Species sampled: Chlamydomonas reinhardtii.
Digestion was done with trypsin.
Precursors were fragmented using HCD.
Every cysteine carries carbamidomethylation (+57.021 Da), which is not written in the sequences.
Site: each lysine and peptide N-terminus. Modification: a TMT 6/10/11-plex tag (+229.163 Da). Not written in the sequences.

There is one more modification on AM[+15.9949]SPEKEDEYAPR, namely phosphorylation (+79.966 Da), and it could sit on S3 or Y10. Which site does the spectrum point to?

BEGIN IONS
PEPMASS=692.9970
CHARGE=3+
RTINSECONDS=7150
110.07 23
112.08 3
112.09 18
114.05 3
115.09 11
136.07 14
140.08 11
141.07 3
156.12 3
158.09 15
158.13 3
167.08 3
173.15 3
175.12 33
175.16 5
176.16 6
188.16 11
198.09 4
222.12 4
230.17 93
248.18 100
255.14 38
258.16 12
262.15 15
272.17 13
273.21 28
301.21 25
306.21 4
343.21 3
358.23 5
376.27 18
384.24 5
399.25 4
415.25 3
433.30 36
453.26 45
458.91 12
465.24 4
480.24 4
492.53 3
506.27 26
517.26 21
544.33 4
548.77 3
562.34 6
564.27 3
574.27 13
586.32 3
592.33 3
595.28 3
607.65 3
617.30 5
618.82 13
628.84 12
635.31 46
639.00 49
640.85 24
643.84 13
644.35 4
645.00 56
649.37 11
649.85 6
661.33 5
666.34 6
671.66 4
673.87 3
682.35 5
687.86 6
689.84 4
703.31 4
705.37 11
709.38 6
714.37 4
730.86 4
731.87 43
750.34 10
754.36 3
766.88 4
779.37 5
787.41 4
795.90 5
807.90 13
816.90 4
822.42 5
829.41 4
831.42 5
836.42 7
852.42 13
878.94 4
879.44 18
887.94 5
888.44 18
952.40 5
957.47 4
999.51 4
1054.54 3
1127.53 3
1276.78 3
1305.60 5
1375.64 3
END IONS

y4 at 506.27, y5 at 635.31 and y10++ at 731.87 can be explained by S3 but not by Y10. So it is S3: AM[+15.9949]S[+79.9663]PEKEDEYAPR.

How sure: 99%
Matched peaks: 112.09 -> immonium R-NH3, 136.07 -> immonium Y, 158.09 -> y1-NH3, 175.12 -> y1, 230.17 -> whole tag, 255.14 -> y2-NH3, 272.17 -> y2, 273.21 -> a1, 301.21 -> b1, 343.21 -> y3, 384.24 -> b2-CH4SO, 506.27 -> y4, 517.26 -> b3-H3PO4, 617.30 -> y5-H2O, 618.82 -> y8++, 635.31 -> y5, 671.66 -> p-CH4SO+++, 731.87 -> y10++, 750.34 -> y6, 957.47 -> internal PEKEDE